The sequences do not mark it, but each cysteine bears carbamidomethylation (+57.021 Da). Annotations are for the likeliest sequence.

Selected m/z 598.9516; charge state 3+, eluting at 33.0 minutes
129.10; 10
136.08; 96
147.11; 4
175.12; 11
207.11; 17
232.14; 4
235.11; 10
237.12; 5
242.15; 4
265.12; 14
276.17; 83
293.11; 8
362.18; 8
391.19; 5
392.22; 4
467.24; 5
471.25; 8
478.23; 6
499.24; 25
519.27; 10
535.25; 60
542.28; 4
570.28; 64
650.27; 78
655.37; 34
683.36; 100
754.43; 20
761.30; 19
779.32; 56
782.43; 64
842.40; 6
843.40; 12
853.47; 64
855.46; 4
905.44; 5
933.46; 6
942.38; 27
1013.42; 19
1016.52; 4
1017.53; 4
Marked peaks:
136.08,imm Y
175.12,y1
207.11,b2-H2O
235.11,int(AY)
265.12,int(YE-CO)
276.17,y2
293.11,int(YE)
362.18,b3
391.19,y3
471.25,a4
478.23,y4
499.24,b4
535.25,y5
542.28,a5
570.28,b5
650.27,y6
655.37,a6
683.36,b6
761.30,y7-H2O
779.32,y7
782.43,b7
842.40,y15++
853.47,b8
942.38,y8
1013.42,y9
1016.52,b9
Top candidate: (-17.03)-QIHHALVAYEDGSDTR - 99%
Modifications: cyclisation to pyroglutamate on the N-terminus
Precursor error: -0.2 ppm
Explained intensity: 90%
Backbone bonds with an ion: 14 of 15
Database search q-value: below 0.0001
Protein's organism: Sordaria macrospora
Observed mass: 1793.833 Da

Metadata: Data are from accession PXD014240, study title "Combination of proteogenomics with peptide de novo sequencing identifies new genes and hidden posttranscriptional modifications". Source organism: Sordaria macrospora. Sample conditions: strain: R19027 (wild type); genotype: wild type; genome: PRJNA391581; material: mycelium; time: 7 days; medium: BMM liquid medium; method: trypsin digestion, pH 8. Proteins were digested with trypsin.